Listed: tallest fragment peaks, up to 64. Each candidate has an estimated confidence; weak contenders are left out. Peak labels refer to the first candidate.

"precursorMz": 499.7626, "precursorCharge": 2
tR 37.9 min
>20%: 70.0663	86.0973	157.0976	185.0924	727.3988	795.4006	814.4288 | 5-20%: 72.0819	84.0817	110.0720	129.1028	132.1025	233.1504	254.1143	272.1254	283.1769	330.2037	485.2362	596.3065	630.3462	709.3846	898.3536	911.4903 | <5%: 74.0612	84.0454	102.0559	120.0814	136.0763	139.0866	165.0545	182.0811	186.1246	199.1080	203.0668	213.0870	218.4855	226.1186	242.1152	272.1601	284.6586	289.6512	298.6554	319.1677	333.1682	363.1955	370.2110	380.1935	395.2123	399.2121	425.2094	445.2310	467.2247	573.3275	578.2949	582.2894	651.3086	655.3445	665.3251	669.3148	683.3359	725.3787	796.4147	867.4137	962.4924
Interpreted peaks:
y1 +L 132.1025
y2 +T 233.1504
y3 +P 330.2037
y4 +D 445.2310
y5 +K 573.3275
y6 +G 630.3462
y7 +P 727.3988
y8 +S 814.4288
y9 +P 911.4903
b2 +SP 185.0924
b3 +S 272.1254
b7 669.3148
b9 +PT 867.4137
y7-H2O 709.3846
y8-H2O 796.4147
y8-NH3++ 399.2121
b3-H2O 254.1143
b7-H2O 651.3086
b9-H2O++ 425.2094
a2 157.0976
int(GK) 186.1246
int(PT) 199.1080
int(DP) 213.0870
int(SPG) 242.1152
int(PGK) 283.1769
int(SPGK) 370.2110
int(PSPGKD) 582.2894
int(PGKDPT) 596.3065
Imm-P 70.0663
Imm-T 74.0612
Imm-K-NH3 84.0817
Imm-L/I 86.0973
Likeliest peptide: SPSPGKDPTL
Match confidence: 0.99
Theoretical neutral mass: 997.5080 Da | Precursor error: +2.6 ppm | Share of listed intensity explained: 75% | Protein match: Heat shock factor protein 4 (HSF4, Q9ULV5) | Position in protein: 438-447 | Measured neutral mass: 997.511 Da

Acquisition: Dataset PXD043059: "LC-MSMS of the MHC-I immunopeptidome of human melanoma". Sampled organism(s): Homo sapiens. Recorded for this sample: extract: MHC class I immunoprecipitated peptides. Digestion enzyme: none used. MS used: orbitrap.